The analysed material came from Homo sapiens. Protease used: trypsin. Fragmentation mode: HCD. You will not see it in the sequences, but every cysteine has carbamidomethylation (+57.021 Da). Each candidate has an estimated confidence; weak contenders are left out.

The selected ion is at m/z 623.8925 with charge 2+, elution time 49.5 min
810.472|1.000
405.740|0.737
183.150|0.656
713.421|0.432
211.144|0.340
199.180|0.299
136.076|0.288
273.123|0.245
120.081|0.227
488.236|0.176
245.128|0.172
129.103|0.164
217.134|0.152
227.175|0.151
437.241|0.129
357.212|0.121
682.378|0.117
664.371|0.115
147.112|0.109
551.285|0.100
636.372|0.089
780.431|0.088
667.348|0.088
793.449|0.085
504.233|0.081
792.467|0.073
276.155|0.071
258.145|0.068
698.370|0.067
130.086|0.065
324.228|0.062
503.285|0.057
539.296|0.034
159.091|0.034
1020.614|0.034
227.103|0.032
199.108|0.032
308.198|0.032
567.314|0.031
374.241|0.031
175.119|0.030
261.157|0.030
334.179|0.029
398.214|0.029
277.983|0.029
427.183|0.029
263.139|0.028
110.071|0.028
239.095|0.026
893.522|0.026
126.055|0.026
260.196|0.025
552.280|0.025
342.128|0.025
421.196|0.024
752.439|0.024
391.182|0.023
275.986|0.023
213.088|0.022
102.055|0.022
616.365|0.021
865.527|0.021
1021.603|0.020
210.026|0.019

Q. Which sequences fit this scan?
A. LLPLPPLENLK (99%)

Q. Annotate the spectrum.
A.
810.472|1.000 [y7]
405.740|0.737 [y7 2+]
183.150|0.656 [int(LP-CO)]
713.421|0.432 [y6]
211.144|0.340 [int(LP)]
199.180|0.299 [a2]
136.076|0.288 [unassigned]
273.123|0.245 [unassigned]
120.081|0.227 [unassigned]
488.236|0.176 [unassigned]
245.128|0.172 [unassigned]
129.103|0.164 [y1-H2O]
217.134|0.152 [unassigned]
227.175|0.151 [b2]
437.241|0.129 [int(PPLE)]
357.212|0.121 [y6 2+]
682.378|0.117 [unassigned]
664.371|0.115 [unassigned]
147.112|0.109 [y1]
551.285|0.100 [int(PPLEN)]
636.372|0.089 [unassigned]
780.431|0.088 [unassigned]
667.348|0.088 [unassigned]
793.449|0.085 [y7-NH3]
504.233|0.081 [unassigned]
792.467|0.073 [y7-H2O]
276.155|0.071 [unassigned]
258.145|0.068 [unassigned]
698.370|0.067 [unassigned]
130.086|0.065 [y1-NH3]
324.228|0.062 [b3]
503.285|0.057 [y4]
539.296|0.034 [unassigned]
159.091|0.034 [unassigned]
1020.614|0.034 [y9]
227.103|0.032 [unassigned]
199.108|0.032 [unassigned]
308.198|0.032 [int(PLP)]
567.314|0.031 [int(PLENL)]
374.241|0.031 [y3]
175.119|0.030 [unassigned]
261.157|0.030 [unassigned]
334.179|0.029 [unassigned]
398.214|0.029 [unassigned]
277.983|0.029 [unassigned]
427.183|0.029 [unassigned]
263.139|0.028 [unassigned]
110.071|0.028 [unassigned]
239.095|0.026 [unassigned]
893.522|0.026 [unassigned]
126.055|0.026 [unassigned]
260.196|0.025 [y2]
552.280|0.025 [unassigned]
342.128|0.025 [unassigned]
421.196|0.024 [unassigned]
752.439|0.024 [unassigned]
391.182|0.023 [unassigned]
275.986|0.023 [unassigned]
213.088|0.022 [unassigned]
102.055|0.022 [immonium E]
616.365|0.021 [y5]
865.527|0.021 [unassigned]
1021.603|0.020 [unassigned]
210.026|0.019 [unassigned]

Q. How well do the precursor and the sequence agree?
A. theoretical_mz=623.8921; error=+0.6 ppm.

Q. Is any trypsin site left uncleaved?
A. Zero.